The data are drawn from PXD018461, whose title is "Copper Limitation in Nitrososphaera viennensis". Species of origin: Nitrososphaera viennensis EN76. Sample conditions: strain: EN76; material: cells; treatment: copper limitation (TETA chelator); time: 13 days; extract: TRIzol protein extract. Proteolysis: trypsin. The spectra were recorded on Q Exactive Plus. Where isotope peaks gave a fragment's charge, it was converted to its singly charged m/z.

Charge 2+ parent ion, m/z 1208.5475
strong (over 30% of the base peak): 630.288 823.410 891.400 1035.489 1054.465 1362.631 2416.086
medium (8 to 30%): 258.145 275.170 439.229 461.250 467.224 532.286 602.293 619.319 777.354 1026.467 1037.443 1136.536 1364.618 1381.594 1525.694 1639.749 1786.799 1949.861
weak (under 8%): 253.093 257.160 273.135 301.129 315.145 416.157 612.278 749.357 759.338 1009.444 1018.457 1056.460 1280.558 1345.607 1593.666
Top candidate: LTDHYFNYPETPDGFSAWQK
Match confidence: very strong, 99%
Modified residues: none; Calculated mass: 2415.0808 Da; Explained intensity: 97%; Bond coverage: 12 of 19; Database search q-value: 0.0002; Protein: Putative digeranylgeranylglycerophospholipid reductase (NVIE_012510, A0A060HFV5)
Annotation: int DH 253.093, y2-18 257.160, y2-17 258.145, int HY-28 273.135, y2 275.170, int HY 301.129, int WQ 315.145, int DHY 416.157, a4 439.229, y3 461.250, b4 467.224, y4 532.286, y5-17 602.293, b5-18 612.278, y5 619.319, b5 630.288, y6-17 749.357, b6-18 759.338, b6 777.354, y7 823.410, b7 891.400, y9-17 1018.457, a8 1026.467, y9 1035.489, b8-17 1037.443, b8 1054.465, y10 1136.536, b10 1280.558, y12-17 1345.607, y12 1362.631, b11 1381.594, y13 1525.694, y14 1639.749, y15 1786.799, y16 1949.861, parent 2416.086